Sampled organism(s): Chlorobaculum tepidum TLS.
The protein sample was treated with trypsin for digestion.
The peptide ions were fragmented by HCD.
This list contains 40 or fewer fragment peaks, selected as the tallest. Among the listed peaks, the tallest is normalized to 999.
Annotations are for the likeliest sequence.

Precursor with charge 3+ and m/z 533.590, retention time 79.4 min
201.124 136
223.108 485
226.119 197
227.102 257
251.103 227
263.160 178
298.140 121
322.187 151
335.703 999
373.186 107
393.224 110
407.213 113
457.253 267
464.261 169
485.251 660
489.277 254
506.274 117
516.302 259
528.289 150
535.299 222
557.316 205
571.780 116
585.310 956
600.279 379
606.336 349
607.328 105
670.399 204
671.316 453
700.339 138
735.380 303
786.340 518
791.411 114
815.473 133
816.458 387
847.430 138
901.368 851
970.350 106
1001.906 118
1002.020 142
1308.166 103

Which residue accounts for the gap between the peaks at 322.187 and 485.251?
The observed gap, 163.064, agrees with the residue mass of tyrosine (Y), 163.063.

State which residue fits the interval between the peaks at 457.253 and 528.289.
gap=71.036; residue=alanine (A); residue mass=71.037

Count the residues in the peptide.
Peptide length = 14 residues.

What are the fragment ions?
322.187 y2 | 407.213 b8^2 | 457.253 b4 | 485.251 y3 | 528.289 b5 | 557.316 a6 | 585.310 b6 | 600.279 y4 | 671.316 y5 | 786.340 y6 | 901.368 y7

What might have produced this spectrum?
1. RKGDAGIDDADYFR: 99%

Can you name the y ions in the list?
y2, y3, y4, y5, y6 and y7.